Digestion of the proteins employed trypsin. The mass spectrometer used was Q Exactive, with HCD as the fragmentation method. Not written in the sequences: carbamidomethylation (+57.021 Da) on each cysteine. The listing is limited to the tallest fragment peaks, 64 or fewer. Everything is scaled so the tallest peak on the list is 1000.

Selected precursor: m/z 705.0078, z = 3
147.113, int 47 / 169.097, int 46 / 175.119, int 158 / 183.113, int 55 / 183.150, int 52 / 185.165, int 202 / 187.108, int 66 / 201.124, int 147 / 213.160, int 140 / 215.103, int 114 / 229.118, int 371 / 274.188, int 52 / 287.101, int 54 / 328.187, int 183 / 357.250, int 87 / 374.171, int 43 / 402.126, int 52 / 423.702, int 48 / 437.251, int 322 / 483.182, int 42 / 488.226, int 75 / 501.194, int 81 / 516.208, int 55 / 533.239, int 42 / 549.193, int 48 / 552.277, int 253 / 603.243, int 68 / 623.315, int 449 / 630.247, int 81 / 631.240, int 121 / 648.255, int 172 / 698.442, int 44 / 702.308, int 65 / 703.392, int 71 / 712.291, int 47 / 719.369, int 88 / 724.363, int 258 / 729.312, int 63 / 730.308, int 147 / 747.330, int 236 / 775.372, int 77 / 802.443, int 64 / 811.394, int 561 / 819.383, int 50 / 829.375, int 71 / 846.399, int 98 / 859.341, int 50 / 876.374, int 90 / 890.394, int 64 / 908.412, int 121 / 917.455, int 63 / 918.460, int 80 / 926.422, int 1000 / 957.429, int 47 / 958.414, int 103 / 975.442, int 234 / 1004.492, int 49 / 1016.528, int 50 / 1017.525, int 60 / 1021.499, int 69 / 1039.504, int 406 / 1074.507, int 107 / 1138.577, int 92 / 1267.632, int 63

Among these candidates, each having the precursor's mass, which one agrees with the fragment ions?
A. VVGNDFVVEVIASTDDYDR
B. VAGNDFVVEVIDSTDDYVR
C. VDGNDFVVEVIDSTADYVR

Answer: C

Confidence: 99%
Assigned peaks: y1 = 175.119, int. VI-CO = 185.165, a2 = 187.108, int. VE-CO = 201.124, int. VI = 213.160, b2 = 215.103, int. VE = 229.118, y2 = 274.188, int. DGN = 287.101, int. VVE = 328.187, int. DGND = 402.126, y3 = 437.251, b5-H2O = 483.182, b5 = 501.194, y4 = 552.277, y5 = 623.315, b6-H2O = 630.247, b6-NH3 = 631.240, y6 = 724.363, b7-NH3 = 730.308, b7 = 747.330, y7 = 811.394, b8-NH3 = 829.375, b8 = 846.399, y8-H2O = 908.412, y8 = 926.422, b9-H2O = 957.429, b9-NH3 = 958.414, b9 = 975.442, y9-H2O = 1021.499, y9 = 1039.504, b10 = 1074.507, y10 = 1138.577